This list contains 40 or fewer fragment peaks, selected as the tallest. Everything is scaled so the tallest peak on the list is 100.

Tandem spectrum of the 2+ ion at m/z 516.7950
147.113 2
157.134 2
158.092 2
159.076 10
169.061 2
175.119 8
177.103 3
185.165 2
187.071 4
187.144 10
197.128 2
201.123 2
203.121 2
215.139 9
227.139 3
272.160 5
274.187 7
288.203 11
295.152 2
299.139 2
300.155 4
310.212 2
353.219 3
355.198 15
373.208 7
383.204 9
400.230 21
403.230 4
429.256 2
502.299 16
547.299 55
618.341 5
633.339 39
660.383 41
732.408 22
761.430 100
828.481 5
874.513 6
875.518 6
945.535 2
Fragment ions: 158.092 y(1)-NH3, 159.076 b(2), 175.119 y(1), 187.144 internal IT-CO, 197.128 internal IT-H2O, 215.139 internal IT, 272.160 b(3), 355.198 b(4)-H2O, 373.208 b(4), 383.204 y(3)-NH3, 400.230 y(3), 547.299 y(4), 660.383 y(5), 761.430 y(6), 874.513 y(7), 875.518 y(7) isotope
Putative IDs:
* SAITIFPQR - 0.99
Mods: none | Elemental formula: C47H77N13O13 | Calculated monoisotopic mass: 1031.5764 Da | Precursor error: -0.9 ppm | Cleavages seen: 6 of 8 | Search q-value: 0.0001 | Stretches of unproven order: S1-A2, P7-Q8

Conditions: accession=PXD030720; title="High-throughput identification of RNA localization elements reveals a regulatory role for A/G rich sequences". The origin of the sample is Mus musculus. Conditions of this sample: material: RNA pull-down eluate from differentiated neuronal cell lysate; extract: desthiobiotinylated RNA affinity purification. Proteins were proteolysed with trypsin. Mass spectrometer: Q Exactive HF. Charge deconvolution was applied to those fragments whose charge was readable.